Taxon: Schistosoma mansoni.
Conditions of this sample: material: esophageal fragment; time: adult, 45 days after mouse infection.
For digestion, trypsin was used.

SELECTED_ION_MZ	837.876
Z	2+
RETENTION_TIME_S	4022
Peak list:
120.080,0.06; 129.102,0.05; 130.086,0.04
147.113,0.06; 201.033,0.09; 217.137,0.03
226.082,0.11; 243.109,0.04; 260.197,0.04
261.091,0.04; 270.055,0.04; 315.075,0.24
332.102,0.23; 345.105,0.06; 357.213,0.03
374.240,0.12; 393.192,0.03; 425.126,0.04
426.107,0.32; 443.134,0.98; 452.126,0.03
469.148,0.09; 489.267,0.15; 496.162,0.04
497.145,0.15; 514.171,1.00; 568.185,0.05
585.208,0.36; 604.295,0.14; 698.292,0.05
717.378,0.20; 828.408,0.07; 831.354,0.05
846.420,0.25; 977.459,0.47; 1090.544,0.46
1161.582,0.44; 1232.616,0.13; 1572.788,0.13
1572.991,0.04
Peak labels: y(1) +K (147.113), y(2) +L (260.197), y(3) +N (374.240), y(4) +D (489.267), y(5) +D (604.295), y(6) +L (717.378), y(7) +E (846.420), y(8) +M (977.459), y(9) +L (1090.544), y(10) +A (1161.582), y(11) +A (1232.616), b(2) +C(+39.99)G (201.033), b(3) +N (315.075), b(4) +Q (443.134), b(5) +A (514.171), b(6) +A (585.208), b(7) +L (698.292), y(1)-H2O (129.102), y(1)-NH3 (130.086), y(3)-NH3 (357.213), y(7)-H2O (828.408), b(4)-H2O (425.126), b(4)-NH3 (426.107), b(5)-H2O (496.162), b(5)-NH3 (497.145), b(6)-NH3 (568.185), int NQ (243.109), int ME (261.091), int DDN (345.105)
Ranking:
  C(+39.99)GNQAALMELDDNLK (0.75)